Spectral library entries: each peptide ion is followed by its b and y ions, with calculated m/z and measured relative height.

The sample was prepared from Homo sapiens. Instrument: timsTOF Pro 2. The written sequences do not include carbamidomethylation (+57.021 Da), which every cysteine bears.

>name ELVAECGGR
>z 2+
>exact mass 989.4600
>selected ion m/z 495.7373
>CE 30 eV
# m/z|intensità|assegnazione
243.134|25|b2
289.162|9|y3
449.193|100|y4
578.235|62|y5
649.272|39|y6
748.341|24|y7
861.425|25|y8

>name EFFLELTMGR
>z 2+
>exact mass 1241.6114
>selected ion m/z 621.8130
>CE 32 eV
# m/z|intensità|assegnazione
277.118|27|b2
363.181|37|y3
424.187|52|b3
464.229|42|y4
537.271|7|b4
577.313|100|y5
666.313|26|b5
706.355|91|y6
819.439|36|y7
966.508|41|y8
1113.576|10|y9

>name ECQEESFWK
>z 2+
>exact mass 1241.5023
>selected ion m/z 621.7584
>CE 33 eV
# m/z|intensità|assegnazione
333.192|100|y2
418.139|27|b3
480.261|51|y3
567.293|24|y4
696.335|53|y5
763.256|43|b6
825.378|58|y6
953.436|12|y7

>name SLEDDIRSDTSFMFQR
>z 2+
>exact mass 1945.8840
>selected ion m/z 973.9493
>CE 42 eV
# m/z|intensità|assegnazione
560.220|73|b5
581.286|22|y4
728.355|94|y5
1031.462|90|y8
1031.464|22|b9
1644.721|100|b14

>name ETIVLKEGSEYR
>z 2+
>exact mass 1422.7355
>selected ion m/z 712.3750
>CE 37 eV
# m/z|intensità|assegnazione
338.182|30|y2
344.182|100|b3
554.257|12|y4
611.278|25|y5
740.321|58|y6
868.416|12|y7
981.500|54|y8
1080.568|20|y9
1193.652|10|y10

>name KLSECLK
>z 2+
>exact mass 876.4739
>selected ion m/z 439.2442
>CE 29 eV
# m/z|intensità|assegnazione
420.228|78|y3
549.270|41|y4
618.292|22|b5
636.302|100|y5
749.386|29|y6

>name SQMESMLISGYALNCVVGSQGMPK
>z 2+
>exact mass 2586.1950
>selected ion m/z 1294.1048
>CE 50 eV
# m/z|intensità|assegnazione
244.166|48|y2
347.138|47|b3
375.206|69|y3
432.228|76|y4
476.181|20|b4
560.286|45|y5
563.213|57|b5
647.318|19|y6
694.253|77|b6
704.340|100|y7
803.408|9|y8
807.338|54|b7
902.476|12|y9
920.422|48|b8
1007.454|25|b9
1062.507|52|y10
1064.475|10|b10
1176.550|74|y11
1227.538|76|b11
1289.634|59|y12
1298.576|21|b12
1360.671|70|y13
1411.660|21|b13
1523.734|21|y14
1525.703|10|b14
1580.756|20|y15
1667.788|94|y16
1685.733|20|b15

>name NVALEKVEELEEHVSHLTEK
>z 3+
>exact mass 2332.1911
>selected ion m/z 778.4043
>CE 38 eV
# m/z|intensità|assegnazione
214.119|46|b2
276.155|48|y2
285.156|97|b3
314.177|64|y5²⁺
377.203|98|y3
398.240|43|b4
407.227|62|y7²⁺
475.756|92|y8²⁺
490.287|14|y4
506.769|57|b9²⁺
527.282|51|b5
540.278|34|y9²⁺
627.346|60|y5
627.832|62|b11²⁺
655.377|60|b6
661.341|42|y11²⁺
692.354|39|b12²⁺
714.378|84|y6
725.862|58|y12²⁺
754.446|12|b7
760.883|49|b13²⁺
790.384|29|y13²⁺
810.417|52|b14²⁺
813.446|11|y7
839.918|62|y14²⁺
853.933|48|b15²⁺
903.965|58|y15²⁺
922.463|63|b16²⁺
950.505|51|y8
968.487|65|y16²⁺
979.005|45|b17²⁺
1012.531|100|b9
1025.029|66|y17²⁺
1060.547|85|y18²⁺
1079.548|25|y9
1094.050|59|b19²⁺
1208.591|78|y10
1254.658|12|b11
1321.675|23|y11
1383.700|47|b12
1579.760|11|y13

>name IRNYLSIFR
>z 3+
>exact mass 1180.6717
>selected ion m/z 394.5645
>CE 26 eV
# m/z|intensità|assegnazione
270.192|22|b2
322.187|43|y2
384.235|20|b3
435.271|24|y3
504.287|22|b8²⁺
522.303|100|y4
547.299|45|b4
635.388|22|y5
660.383|21|b5
747.415|23|b6